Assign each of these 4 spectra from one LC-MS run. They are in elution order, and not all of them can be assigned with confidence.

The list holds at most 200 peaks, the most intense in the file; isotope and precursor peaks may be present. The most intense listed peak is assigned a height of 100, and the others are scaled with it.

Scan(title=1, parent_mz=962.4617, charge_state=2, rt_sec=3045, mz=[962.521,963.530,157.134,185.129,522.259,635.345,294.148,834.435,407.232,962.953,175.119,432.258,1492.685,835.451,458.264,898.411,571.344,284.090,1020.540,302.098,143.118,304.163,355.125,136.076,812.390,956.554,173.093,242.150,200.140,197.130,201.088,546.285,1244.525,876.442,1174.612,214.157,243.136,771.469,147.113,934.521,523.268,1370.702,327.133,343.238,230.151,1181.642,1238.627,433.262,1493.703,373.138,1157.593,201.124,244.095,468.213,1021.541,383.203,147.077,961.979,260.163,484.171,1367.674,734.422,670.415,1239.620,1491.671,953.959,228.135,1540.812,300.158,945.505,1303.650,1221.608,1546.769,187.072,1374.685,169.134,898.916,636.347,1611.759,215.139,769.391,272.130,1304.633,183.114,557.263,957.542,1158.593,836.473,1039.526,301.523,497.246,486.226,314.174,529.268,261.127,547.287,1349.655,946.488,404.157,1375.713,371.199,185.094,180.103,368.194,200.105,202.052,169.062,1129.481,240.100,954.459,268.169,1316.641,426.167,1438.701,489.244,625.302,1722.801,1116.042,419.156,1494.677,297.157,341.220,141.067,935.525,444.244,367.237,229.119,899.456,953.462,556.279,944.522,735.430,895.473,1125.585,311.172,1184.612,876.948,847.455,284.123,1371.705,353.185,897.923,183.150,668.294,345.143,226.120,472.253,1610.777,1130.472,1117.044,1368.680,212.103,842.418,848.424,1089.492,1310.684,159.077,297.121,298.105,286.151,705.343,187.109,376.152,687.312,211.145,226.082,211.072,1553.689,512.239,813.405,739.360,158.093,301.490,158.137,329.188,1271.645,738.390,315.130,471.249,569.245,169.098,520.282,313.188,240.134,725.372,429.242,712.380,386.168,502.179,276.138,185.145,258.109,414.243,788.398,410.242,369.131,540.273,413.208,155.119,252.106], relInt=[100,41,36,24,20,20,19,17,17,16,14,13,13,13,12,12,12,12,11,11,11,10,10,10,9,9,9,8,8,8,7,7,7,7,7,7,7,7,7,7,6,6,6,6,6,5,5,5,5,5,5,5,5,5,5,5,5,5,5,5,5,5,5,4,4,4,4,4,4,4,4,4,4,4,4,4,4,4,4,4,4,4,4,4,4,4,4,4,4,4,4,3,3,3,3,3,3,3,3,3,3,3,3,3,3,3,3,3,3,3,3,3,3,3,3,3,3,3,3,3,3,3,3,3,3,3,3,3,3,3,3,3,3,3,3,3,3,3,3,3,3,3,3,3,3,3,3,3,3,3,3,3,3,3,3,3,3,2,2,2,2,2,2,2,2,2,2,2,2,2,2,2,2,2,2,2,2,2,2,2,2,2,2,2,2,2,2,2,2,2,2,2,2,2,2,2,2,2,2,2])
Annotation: 147.113 -> y1 +K; 294.148 -> y2 +M(+15.99); 407.232 -> y3 +L; 522.259 -> y4 +D; 635.345 -> y5 +L; 734.422 -> y6 +V; 835.451 -> y7 +T; 1020.540 -> y9 +GQ; 1238.627 -> y10 +W(+31.99); 1367.674 -> y11 +E; 1438.701 -> y12 +A; 1610.777 -> y14 +GD; 185.129 -> b2 +AL; 314.174 -> b3 +E; 371.199 -> b4 +G; 486.226 -> b5 +D; 557.263 -> b6 +A; 230.151 -> y2-CH4SO; 276.138 -> y2-H2O; 343.238 -> y3-CH4SO; 458.264 -> y4-CH4SO; 670.415 -> y6-CH4SO; 771.469 -> y7-CH4SO; 945.505 -> y8-H2O; 946.488 -> y8-NH3; 1174.612 -> y10-CH4SO; 1221.608 -> y10-NH3; 1349.655 -> y11-H2O; 353.185 -> b4-H2O; 468.213 -> b5-H2O; 668.294 -> b7-H2O; 157.134 -> a2; 529.268 -> a6; 953.462 -> precursor-H2O++; 953.959 -> precursor-NH3++; 244.095 -> GDA internal; 284.090 -> EGD-H2O internal; 300.158 -> LEG internal; 302.098 -> EGD internal; 373.138 -> EGDA internal; 404.157 -> W(+31.99)GQ internal; 419.156 -> AEW(+31.99) internal; 489.244 -> LDLM(+15.99) internal; 158.137 -> a2 13C; 636.347 -> y5 13C; 735.430 -> y6 13C; 954.459 -> precursor-NH3++ 13C; 1021.541 -> y9 13C; 1239.620 -> y10 13C; 1368.680 -> y11 13C
Leading candidate: ALEGDAEW(+31.99)GQTVLDLM(+15.99)K
Probability: 90%
Could also be: none found
Monoisotopic mass: 1922.8932 Da | Precursor mass error: +8.2 ppm

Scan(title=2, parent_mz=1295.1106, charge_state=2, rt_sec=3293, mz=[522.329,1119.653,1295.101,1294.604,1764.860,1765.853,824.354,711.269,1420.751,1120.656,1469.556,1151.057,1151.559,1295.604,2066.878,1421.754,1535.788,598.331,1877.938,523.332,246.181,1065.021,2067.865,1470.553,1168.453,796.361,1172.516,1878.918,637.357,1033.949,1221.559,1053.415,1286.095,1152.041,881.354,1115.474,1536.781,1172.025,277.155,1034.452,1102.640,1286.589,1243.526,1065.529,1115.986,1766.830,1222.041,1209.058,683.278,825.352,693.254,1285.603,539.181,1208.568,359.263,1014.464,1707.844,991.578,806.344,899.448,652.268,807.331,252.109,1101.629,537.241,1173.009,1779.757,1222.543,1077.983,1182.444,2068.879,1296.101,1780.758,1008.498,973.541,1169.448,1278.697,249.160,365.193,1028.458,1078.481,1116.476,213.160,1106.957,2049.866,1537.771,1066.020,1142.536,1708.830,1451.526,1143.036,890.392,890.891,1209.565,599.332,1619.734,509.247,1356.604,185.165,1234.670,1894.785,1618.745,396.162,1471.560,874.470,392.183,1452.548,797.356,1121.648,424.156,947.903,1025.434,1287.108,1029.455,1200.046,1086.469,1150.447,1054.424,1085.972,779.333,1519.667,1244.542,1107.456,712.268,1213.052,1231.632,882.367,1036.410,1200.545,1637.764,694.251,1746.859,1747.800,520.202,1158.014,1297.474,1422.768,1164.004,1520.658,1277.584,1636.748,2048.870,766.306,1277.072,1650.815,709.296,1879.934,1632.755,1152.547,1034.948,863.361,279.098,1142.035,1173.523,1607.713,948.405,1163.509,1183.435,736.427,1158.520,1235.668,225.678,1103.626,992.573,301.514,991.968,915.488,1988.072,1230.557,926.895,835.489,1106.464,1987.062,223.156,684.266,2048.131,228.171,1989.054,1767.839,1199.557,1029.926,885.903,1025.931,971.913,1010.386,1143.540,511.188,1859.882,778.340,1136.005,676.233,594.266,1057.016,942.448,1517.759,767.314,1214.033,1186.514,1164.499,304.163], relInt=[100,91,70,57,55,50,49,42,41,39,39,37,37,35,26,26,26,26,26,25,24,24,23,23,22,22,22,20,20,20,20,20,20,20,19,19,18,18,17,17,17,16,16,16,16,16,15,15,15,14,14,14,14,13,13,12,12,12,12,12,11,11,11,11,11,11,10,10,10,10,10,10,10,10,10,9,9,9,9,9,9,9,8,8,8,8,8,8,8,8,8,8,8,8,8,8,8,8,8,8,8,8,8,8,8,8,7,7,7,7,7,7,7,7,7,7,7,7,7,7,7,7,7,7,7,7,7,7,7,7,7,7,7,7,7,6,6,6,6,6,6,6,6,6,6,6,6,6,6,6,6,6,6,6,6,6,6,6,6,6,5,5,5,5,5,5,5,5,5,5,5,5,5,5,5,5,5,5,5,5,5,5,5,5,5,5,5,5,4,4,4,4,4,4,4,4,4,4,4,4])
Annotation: 246.181 -> y2 +VK; 359.263 -> y3 +L; 522.329 -> y4 +Y; 637.357 -> y5 +D; 736.427 -> y6 +V; 835.489 -> y7 +V; 991.578 -> y8 +R; 1119.653 -> y9 +Q; 1234.670 -> y10 +D; 1420.751 -> y11 +W; 1535.788 -> y12 +D; 1650.815 -> y13 +D; 1707.844 -> y14 +G; 1764.860 -> y15 +G; 1877.938 -> y16 +L; 1065.021 -> y18++ +NH; 1151.057 -> y20++ +GD; 1208.568 -> y21++ +N(+0.98); 711.269 -> b7; 824.354 -> b8 +L; 1053.415 -> b11 +GGD; 1168.453 -> b12 +D; 1469.556 -> b14 +WD; 926.895 -> b17++ +QRV; 2066.878 -> b19 +VD; 1033.949 -> b19++; 1115.474 -> b20++ +Y; 1172.025 -> b21++ +L; 1221.559 -> b22++ +V; 228.171 -> y2-H2O; 1101.629 -> y9-H2O; 1102.640 -> y9-NH3; 1517.759 -> y12-H2O; 1746.859 -> y15-H2O; 1142.035 -> y20-H2O++; 1199.557 -> y21-H2O++; 693.254 -> b7-H2O; 806.344 -> b8-H2O; 807.331 -> b8-NH3; 863.361 -> b9-H2O; 1036.410 -> b11-NH3; 1150.447 -> b12-H2O; 1451.526 -> b14-H2O; 1452.548 -> b14-NH3; 2048.870 -> b19-H2O; 1025.434 -> b19-NH3++; 1106.464 -> b20-H2O++; 1106.957 -> b20-NH3++; 1163.509 -> b21-NH3++; 1213.052 -> b22-NH3++; 683.278 -> a7; 796.361 -> a8; 1285.603 -> precursor-H2O++; 1294.604 -> precursor++; 185.165 -> LV-CO internal; 213.160 -> LV internal; 249.160 -> YL-CO internal; 252.109 -> NH internal; 277.155 -> YL internal; 279.098 -> DY internal; 365.193 -> NHL internal; 392.183 -> DYL internal; 424.156 -> GDNH internal; 523.332 -> y4 13C; 694.251 -> b7-H2O 13C; 712.268 -> b7 13C; 825.352 -> b8 13C; 992.573 -> y8 13C; 1025.931 -> b19-NH3++ 13C; 1034.452 -> b19++ 13C; 1034.948 -> b19++ 13C2; 1054.424 -> b11 13C; 1065.529 -> y18++ 13C; 1107.456 -> b20-NH3++ 13C; 1120.656 -> y9 13C; 1142.536 -> y20-H2O++ 13C; 1143.036 -> y20-H2O++ 13C2; 1143.540 -> y20-H2O++ 13C3; 1151.559 -> y20++ 13C; 1164.004 -> b21-NH3++ 13C; 1164.499 -> b21-NH3++ 13C2; 1169.448 -> b12 13C; 1235.668 -> y10 13C; 1286.095 -> precursor-H2O++ 13C; 1286.589 -> precursor-H2O++ 13C2; 1295.101 -> precursor++ 13C; 1295.604 -> precursor++ 13C2; 1296.101 -> precursor++ 13C3; 1421.754 -> y11 13C; 1422.768 -> y11 13C2; 1470.553 -> b14 13C; 1471.560 -> b14 13C2; 1536.781 -> y12 13C; 1537.771 -> y12 13C2; 1765.853 -> y15 13C; 2049.866 -> b19-H2O 13C; 2067.865 -> b19 13C; 2068.879 -> b19 13C2
Leading candidate: ATN(+0.98)GDNHLGGDDWDQRVVDYLVK selected as M+1
Probability: 90%
Could also be: none found
Monoisotopic mass: 2587.1939 Da

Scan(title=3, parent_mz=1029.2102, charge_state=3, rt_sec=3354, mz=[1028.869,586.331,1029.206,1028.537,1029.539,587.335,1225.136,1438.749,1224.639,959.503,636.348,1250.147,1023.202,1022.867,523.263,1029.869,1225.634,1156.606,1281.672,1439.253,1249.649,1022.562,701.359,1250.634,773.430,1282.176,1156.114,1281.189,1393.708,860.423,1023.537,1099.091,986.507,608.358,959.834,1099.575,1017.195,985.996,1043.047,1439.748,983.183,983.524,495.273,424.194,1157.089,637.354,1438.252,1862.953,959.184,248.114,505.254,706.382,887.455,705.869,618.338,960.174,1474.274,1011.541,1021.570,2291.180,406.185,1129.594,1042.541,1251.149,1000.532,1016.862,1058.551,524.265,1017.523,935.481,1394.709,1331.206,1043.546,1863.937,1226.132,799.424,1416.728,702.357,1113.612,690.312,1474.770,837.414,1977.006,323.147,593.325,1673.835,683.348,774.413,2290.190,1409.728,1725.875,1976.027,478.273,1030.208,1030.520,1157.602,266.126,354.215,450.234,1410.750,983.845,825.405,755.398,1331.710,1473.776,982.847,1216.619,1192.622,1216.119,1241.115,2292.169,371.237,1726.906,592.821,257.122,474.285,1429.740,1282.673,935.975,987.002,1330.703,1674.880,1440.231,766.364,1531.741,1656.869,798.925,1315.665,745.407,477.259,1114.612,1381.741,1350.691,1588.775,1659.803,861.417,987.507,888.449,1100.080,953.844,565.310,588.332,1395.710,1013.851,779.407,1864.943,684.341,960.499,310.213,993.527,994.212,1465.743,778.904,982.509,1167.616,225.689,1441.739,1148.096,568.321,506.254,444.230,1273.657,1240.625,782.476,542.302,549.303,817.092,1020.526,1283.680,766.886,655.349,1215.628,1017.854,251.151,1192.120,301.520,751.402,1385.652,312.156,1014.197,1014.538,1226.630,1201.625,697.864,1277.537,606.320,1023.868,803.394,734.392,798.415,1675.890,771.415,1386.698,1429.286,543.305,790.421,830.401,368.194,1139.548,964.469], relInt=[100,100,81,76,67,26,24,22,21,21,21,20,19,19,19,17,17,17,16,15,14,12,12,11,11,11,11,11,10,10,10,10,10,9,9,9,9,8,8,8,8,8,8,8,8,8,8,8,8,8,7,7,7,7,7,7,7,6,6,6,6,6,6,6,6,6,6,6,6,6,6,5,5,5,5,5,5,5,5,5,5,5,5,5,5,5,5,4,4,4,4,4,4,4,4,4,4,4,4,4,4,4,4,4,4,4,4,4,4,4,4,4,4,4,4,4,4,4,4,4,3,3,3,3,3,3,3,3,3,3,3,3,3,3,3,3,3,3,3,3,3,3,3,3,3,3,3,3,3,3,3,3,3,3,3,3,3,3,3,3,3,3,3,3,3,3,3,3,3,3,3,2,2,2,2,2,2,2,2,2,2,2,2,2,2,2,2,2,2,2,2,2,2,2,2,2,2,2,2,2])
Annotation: 371.237 -> y3 +PVR; 586.331 -> y6 +GGT; 701.359 -> y7 +N(+0.98); 830.401 -> y8 +E; 592.821 -> y11++ +VVR; 1410.750 -> y13 +PE; 705.869 -> y13++; 755.398 -> y14++ +V; 798.925 -> y15++ +S; 935.481 -> y17++ +SW; 985.996 -> y18++ +T; 1042.541 -> y19++ +I; 1099.091 -> y20++ +L; 1156.114 -> y21++ +N; 1224.639 -> y22++ +H; 1281.189 -> y23++ +I; 1330.703 -> y24++ +V; 1409.728 -> y26++ +GT; 1438.252 -> y27++ +G; 1473.776 -> y28++ +A; 982.847 -> y28+++; 266.126 -> b3 +HAG; 323.147 -> b4 +G; 424.194 -> b5 +T; 523.263 -> b6 +V; 636.348 -> b7 +I; 887.455 -> b9 +HN; 444.230 -> b9++; 1000.532 -> b10 +L; 1113.612 -> b11 +I; 1192.120 -> b22++; 1249.649 -> b23++ +N(+0.98); 354.215 -> y3-NH3; 568.321 -> y6-H2O; 683.348 -> y7-H2O; 684.341 -> y7-NH3; 1167.616 -> y11-NH3; 1393.708 -> y13-NH3; 790.421 -> y15-NH3++; 1215.628 -> y22-H2O++; 1429.740 -> y27-NH3++; 248.114 -> b3-H2O; 406.185 -> b5-H2O; 505.254 -> b6-H2O; 618.338 -> b7-H2O; 982.509 -> b10-H2O; 778.904 -> b15-H2O++; 1656.869 -> b16-NH3; 1240.625 -> b23-H2O++; 1022.867 -> precursor-NH3+++; 1028.537 -> precursor+++; 251.151 -> IH internal; 506.254 -> b6-H2O 13C; 524.265 -> b6 13C; 587.335 -> y6 13C; 593.325 -> y11++ 13C; 637.354 -> b7 13C; 702.357 -> y7 13C; 779.407 -> b15-H2O++ 13C; 799.424 -> y15++ 13C; 935.975 -> y17++ 13C; 983.183 -> y28+++ 13C; 983.524 -> y28+++ 13C2; 1023.202 -> precursor-NH3+++ 13C; 1023.537 -> precursor-NH3+++ 13C2; 1023.868 -> precursor-NH3+++ 13C3; 1028.869 -> precursor+++ 13C; 1029.206 -> precursor+++ 13C2; 1029.539 -> precursor+++ 13C3; 1043.047 -> y19++ 13C; 1043.546 -> y19++ 13C2; 1114.612 -> b11 13C; 1156.606 -> y21++ 13C; 1192.622 -> b22++ 13C; 1225.136 -> y22++ 13C; 1225.634 -> y22++ 13C2; 1226.132 -> y22++ 13C3; 1250.147 -> b23++ 13C; 1331.206 -> y24++ 13C; 1331.710 -> y24++ 13C2; 1394.709 -> y13-NH3 13C; 1395.710 -> y13-NH3 13C2; 1438.749 -> y27++ 13C; 1439.253 -> y27++ 13C2; 1439.748 -> y27++ 13C3; 1474.274 -> y28++ 13C; 1474.770 -> y28++ 13C2
Leading candidate: HAGGTVIHNLITSWSVPEVVREN(+0.98)GGTPVR selected as M+2
Probability: 90%
Could also be: none found
Monoisotopic mass: 3082.5948 Da

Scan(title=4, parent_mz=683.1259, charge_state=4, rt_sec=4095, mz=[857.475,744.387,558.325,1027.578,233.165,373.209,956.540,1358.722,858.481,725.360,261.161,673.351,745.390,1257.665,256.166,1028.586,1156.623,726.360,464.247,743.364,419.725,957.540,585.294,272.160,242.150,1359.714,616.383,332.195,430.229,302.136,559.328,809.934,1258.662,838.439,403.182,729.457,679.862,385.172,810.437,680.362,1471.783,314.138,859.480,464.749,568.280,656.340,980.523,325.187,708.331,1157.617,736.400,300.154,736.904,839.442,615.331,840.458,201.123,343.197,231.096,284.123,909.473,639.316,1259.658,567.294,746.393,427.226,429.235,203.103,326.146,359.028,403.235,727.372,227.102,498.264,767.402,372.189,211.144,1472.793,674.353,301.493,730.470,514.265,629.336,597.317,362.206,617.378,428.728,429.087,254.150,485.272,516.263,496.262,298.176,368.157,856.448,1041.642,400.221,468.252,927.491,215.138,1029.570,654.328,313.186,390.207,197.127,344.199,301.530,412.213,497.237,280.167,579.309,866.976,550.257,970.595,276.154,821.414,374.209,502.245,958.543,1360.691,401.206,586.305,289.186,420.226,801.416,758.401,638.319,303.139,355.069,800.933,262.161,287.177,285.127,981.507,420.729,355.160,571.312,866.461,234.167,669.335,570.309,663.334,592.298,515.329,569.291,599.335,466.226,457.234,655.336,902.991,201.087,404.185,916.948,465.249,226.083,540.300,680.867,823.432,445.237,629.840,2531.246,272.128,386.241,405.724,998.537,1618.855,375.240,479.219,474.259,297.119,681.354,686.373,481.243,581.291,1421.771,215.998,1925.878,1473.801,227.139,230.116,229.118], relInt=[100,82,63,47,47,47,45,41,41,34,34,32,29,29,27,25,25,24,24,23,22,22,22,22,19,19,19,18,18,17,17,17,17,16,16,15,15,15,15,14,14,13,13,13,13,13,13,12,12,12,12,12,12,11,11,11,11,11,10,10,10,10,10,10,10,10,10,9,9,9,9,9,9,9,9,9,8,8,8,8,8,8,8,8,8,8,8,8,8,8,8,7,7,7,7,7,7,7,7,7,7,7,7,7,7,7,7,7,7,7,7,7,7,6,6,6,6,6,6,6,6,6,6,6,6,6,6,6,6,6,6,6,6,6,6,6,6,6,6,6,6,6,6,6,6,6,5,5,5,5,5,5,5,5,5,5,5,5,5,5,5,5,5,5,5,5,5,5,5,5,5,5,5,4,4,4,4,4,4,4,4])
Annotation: 276.154 -> y2 +EK; 373.209 -> y3 +P; 558.325 -> y4 +K(+57.02); 673.351 -> y5 +D; 744.387 -> y6 +A; 857.475 -> y7 +I; 429.235 -> y7++; 956.540 -> y8 +V; 1027.578 -> y9 +A; 343.197 -> y9+++; 1156.623 -> y10 +E; 1257.665 -> y11 +T; 629.336 -> y11++; 1358.722 -> y12 +T; 679.862 -> y12++; 1471.783 -> y13 +L; 736.400 -> y13++; 1618.855 -> y14 +F; 809.934 -> y14++; 540.300 -> y14+++; 615.331 -> y23++++; 272.160 -> b3 +SAL; 400.221 -> b4 +Q; 514.265 -> b5 +N; 585.294 -> b6 +A; 656.340 -> b7 +A; 743.364 -> b8 +S; 856.448 -> b9 +I; 927.491 -> b10 +A; 998.537 -> b11 +A; 727.372 -> y6-NH3; 840.458 -> y7-NH3; 570.309 -> y10-NH3++; 800.933 -> y14-H2O++; 801.416 -> y14-NH3++; 254.150 -> b3-H2O; 497.237 -> b5-NH3; 567.294 -> b6-H2O; 568.280 -> b6-NH3; 638.319 -> b7-H2O; 639.316 -> b7-NH3; 725.360 -> b8-H2O; 838.439 -> b9-H2O; 909.473 -> b10-H2O; 980.523 -> b11-H2O; 981.507 -> b11-NH3; 197.127 -> LT-H2O internal; 201.087 -> EA internal; 201.123 -> SI internal; 203.103 -> TT internal; 215.138 -> LT internal; 227.102 -> PE internal; 231.096 -> TE internal; 233.165 -> LF-CO internal; 242.150 -> LQ internal; 256.166 -> IAA internal; 261.161 -> LF internal; 284.123 -> TEA-H2O internal; 300.154 -> EAV internal; 302.136 -> TEA internal; 313.186 -> ALQ internal; 332.195 -> ALF internal; 344.199 -> FLT-H2O internal; 362.206 -> FLT internal; 372.189 -> ADK(+57.02) internal; 401.206 -> TEAV internal; 403.182 -> TTEA internal; 403.235 -> AALF internal; 485.272 -> IADK(+57.02) internal; 234.167 -> LF-CO internal 13C; 262.161 -> LF internal 13C; 303.139 -> TEA internal 13C; 374.209 -> y3 13C; 404.185 -> TTEA internal 13C; 559.328 -> y4 13C; 629.840 -> y11++ 13C; 674.353 -> y5 13C; 680.362 -> y12++ 13C; 680.867 -> y12++ 13C2; 726.360 -> b8-H2O 13C; 736.904 -> y13++ 13C; 745.390 -> y6 13C; 746.393 -> y6 13C2; 810.437 -> y14++ 13C; 839.442 -> b9-H2O 13C; 858.481 -> y7 13C; 859.480 -> y7 13C2; 957.540 -> y8 13C; 958.543 -> y8 13C2; 1028.586 -> y9 13C; 1157.617 -> y10 13C; 1258.662 -> y11 13C; 1259.658 -> y11 13C2; 1359.714 -> y12 13C; 1472.793 -> y13 13C; 1473.801 -> y13 13C2
Leading candidate: SALQNAASIAALFLTTEAVIADK(+57.02)PEK
Probability: 65%
Could also be: none found

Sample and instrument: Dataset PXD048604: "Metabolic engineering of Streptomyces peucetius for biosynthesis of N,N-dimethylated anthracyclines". Species of origin: Streptomyces peucetius subsp. caesius. Proteins were cut into peptides with trypsin. The instrument in this experiment was Q Exactive HF; ions were fragmented by HCD.